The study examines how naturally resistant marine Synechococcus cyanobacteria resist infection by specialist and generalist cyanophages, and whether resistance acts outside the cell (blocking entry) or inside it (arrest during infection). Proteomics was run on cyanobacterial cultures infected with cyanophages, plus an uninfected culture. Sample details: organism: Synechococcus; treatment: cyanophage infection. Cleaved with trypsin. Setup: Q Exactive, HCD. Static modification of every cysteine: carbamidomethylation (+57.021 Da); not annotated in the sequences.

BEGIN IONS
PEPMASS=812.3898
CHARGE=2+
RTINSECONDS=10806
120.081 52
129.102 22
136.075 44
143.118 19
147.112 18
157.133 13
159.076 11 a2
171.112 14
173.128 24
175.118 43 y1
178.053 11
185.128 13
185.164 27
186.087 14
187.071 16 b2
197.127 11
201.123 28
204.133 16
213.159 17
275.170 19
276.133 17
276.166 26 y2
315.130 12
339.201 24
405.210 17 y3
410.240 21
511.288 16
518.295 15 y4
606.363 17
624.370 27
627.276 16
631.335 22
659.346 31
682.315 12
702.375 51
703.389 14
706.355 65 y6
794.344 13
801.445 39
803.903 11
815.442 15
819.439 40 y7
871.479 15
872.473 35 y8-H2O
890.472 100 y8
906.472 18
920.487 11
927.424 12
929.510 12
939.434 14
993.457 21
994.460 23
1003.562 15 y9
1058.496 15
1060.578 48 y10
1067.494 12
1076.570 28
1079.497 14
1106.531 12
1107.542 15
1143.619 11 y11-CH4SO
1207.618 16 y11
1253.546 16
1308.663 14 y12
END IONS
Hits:
1) AS(fo)ETM(ox)GIALGMIETR: 0.45
2) (fo)-ASETM(ox)GIALGMIETR: 0.30
3) ANETM(ox)GIALGMIETR selected as M+1: 0.10